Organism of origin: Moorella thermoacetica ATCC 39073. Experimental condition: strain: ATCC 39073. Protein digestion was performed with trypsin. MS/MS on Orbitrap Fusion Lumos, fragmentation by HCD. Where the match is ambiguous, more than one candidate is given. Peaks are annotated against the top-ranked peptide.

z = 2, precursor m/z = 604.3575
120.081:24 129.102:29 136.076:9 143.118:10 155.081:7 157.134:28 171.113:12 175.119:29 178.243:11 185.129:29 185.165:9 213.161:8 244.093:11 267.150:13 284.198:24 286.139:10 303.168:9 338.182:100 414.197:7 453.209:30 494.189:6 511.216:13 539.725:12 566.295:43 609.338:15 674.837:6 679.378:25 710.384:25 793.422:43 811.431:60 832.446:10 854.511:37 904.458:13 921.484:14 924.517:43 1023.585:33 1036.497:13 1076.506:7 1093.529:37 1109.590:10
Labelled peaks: y1+ +R (175.12) | y5+ (609.34) | y6+ +T (710.38) | y7+ +T (811.43) | y8+ +L (924.52) | y9+ +V (1023.59) | b2+ +AI (185.13) | b3+ +V (284.20) | y7-H2O+ (793.42) | a2+ (157.13) | Y immonium (136.08)
Best match: AIVLTTGTYLR [99%]
Modified residues: none
Theoretical neutral mass: 1206.6972 Da
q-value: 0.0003
Looks chimeric with: LGDQNLLDYR/2 at m/z 603.81, with b2+ (171.11) | b3+ (286.14) | y2+ (338.18) | b4+ (414.20) | y3+ (453.21) | y4+ (566.30) | y5+ (679.38) | y7+ (921.48) | y9+ (1093.53)